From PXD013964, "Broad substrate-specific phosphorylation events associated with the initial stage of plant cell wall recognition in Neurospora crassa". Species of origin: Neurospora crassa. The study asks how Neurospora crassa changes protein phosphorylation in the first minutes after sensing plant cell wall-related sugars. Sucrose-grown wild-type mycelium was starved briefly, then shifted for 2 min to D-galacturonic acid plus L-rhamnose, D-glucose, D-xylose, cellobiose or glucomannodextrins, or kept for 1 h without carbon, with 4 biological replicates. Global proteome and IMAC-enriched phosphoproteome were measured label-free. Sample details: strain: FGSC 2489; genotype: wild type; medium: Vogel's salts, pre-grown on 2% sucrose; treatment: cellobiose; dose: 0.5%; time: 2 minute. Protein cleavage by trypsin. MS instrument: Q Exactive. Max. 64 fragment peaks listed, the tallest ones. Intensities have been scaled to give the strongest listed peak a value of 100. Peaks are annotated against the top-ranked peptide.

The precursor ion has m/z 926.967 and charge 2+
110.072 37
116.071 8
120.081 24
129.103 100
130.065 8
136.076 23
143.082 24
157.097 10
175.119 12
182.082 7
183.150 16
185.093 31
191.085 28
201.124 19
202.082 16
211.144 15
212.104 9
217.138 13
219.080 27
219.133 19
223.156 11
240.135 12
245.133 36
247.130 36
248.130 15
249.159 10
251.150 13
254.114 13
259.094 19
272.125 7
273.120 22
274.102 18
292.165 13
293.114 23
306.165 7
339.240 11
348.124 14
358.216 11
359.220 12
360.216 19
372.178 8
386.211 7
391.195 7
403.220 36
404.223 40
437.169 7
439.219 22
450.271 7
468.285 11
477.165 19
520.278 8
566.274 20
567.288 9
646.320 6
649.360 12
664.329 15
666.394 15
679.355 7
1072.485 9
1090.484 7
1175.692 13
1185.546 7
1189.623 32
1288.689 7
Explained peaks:
  1189.623 y10+
  120.081 imm. F
  136.076 imm. Y
  274.102 b3+
  664.329 b6+
  175.119 y1+
  1288.689 y11+
  391.195 y3+
  437.169 b4+
  646.320 b6-H2O+
Putative IDs:
1. SGEYKVPNLFVIDESR (0.90)
Theoretical neutral mass: 1851.9367 Da
Backbone bonds with an ion: 6 of 15
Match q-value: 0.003
Species: Neurospora crassa
Order not fixed by the main ion series: S1-E3, P7-D13, E14-S15